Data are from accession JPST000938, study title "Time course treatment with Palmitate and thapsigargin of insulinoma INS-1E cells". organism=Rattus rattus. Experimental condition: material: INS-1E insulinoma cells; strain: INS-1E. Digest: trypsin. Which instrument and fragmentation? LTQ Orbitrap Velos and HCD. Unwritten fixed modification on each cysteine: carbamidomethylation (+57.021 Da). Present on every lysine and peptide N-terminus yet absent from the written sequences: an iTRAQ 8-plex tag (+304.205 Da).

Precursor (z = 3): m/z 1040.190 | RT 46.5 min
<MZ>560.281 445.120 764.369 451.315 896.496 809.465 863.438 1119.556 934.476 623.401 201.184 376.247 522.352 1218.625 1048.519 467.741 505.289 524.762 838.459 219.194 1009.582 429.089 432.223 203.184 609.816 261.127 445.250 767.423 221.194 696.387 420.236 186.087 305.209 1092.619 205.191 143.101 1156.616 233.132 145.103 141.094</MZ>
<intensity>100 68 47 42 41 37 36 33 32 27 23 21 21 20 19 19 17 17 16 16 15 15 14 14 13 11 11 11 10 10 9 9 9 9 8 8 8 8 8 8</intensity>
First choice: AEGSDVANAVLDGADCIM[Oxidation]LSGETAK
Assignment confidence: near certain
Mods: oxidation on M18 | Elemental formula: C115[13C]14H216N34[15N]2O48S2 | Calculated mass: 3117.5420 Da | Share of listed intensity explained: 54% | Precursor neutral mass: 3117.548 Da
Explained peaks: 186.087: AN internal; 233.132: IM[Oxidation]-CO internal; 261.127: IM[Oxidation] internal; 305.209: whole tag; 376.247: b1; 451.315: y1; 505.289: b2; 522.352: y2; 623.401: y3; 764.369: b5; 809.465: y5; 863.438: b6; 896.496: y6; 934.476: b7; 1009.582: y7; 1048.519: b8; 1092.619: y8-CH4SO; 1119.556: b9; 1156.616: y8; 1218.625: b10